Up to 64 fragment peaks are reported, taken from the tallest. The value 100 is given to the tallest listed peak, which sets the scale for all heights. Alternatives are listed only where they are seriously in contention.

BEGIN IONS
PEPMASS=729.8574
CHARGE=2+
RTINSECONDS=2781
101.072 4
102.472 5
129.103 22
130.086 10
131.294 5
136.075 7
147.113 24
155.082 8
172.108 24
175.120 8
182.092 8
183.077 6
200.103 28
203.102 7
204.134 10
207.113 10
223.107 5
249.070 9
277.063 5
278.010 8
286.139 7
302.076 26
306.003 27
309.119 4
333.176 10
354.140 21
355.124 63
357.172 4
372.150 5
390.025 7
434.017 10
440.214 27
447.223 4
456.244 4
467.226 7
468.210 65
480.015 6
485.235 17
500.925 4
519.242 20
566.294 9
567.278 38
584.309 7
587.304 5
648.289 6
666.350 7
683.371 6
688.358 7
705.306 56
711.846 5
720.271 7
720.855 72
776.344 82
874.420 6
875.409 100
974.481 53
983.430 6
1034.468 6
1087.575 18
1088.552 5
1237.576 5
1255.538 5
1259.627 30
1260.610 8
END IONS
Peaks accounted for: 147.113 -> y1 +K; 204.134 -> y2 +G; 333.176 -> y3 +E; 519.242 -> y5 +GE; 648.289 -> y6 +E; 705.306 -> y7 +G; 776.344 -> y8 +A; 875.409 -> y9 +V; 974.481 -> y10 +V; 1087.575 -> y11 +L; 1259.627 -> y13 +GD; 200.103 -> b2 +QA; 372.150 -> b4 +GD; 485.235 -> b5 +L; 584.309 -> b6 +V; 683.371 -> b7 +V; 129.103 -> y1-H2O; 130.086 -> y1-NH3; 182.092 -> b2-H2O; 183.077 -> b2-NH3; 354.140 -> b4-H2O; 355.124 -> b4-NH3; 467.226 -> b5-H2O; 468.210 -> b5-NH3; 566.294 -> b6-H2O; 567.278 -> b6-NH3; 666.350 -> b7-NH3; 1237.576 -> b13-H2O; 101.072 -> a1; 172.108 -> a2; 720.855 -> prec-H2O 2+; 286.139 -> int. GDL
Top candidate: QAGDLVVAGEGEEGK - near certain, 99%
Calculated mass: 1457.6998 Da
Mass error: +0.3 ppm
Intensity explained: 76%
Bond coverage: 11 of 14
Precursor neutral mass: 1457.700 Da
Residues the ladder does not order: Q1-A2, G3-D4, G11-E12

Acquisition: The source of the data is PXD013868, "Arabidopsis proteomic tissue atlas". The sample was taken from Arabidopsis thaliana. Recorded for this sample: strain: Columbia-0; genotype: wild type. Proteins were digested with trypsin. Instrument = Q Exactive HF; fragmentation = HCD.